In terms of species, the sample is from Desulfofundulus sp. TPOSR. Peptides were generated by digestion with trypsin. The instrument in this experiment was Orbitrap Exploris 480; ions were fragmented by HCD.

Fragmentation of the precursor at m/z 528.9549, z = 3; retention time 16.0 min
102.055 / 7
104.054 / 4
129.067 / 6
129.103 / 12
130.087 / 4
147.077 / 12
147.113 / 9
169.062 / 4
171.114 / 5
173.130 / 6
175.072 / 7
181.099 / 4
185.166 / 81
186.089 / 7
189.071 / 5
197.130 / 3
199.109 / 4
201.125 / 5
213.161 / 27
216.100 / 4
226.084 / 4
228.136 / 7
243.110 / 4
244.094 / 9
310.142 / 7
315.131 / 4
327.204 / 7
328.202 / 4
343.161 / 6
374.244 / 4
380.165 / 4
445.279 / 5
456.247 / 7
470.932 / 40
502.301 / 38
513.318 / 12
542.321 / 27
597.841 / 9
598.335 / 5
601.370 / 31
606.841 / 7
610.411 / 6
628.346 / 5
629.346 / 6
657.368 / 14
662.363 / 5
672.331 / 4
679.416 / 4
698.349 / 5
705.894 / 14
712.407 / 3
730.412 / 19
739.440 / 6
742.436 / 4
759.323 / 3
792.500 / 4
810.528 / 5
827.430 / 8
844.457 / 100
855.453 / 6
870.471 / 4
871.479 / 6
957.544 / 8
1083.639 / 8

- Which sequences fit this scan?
  SSPTEPGHLKFSVAK [very strong]

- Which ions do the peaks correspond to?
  [(102.055, "immonium E"), (129.103, "y1-H2O"), (130.087, "y1-NH3"), (147.077, "a2"), (147.113, "y1"), (175.072, "b2"), (201.125, "y2-NH3"), (470.932, "y13 3+"), (542.321, "y10 2+"), (597.841, "y11-H2O 2+"), (598.335, "y11-NH3 2+"), (606.841, "y11 2+"), (657.368, "y12 2+"), (679.416, "y6"), (705.894, "y13 2+"), (792.500, "y7"), (1083.639, "y10")]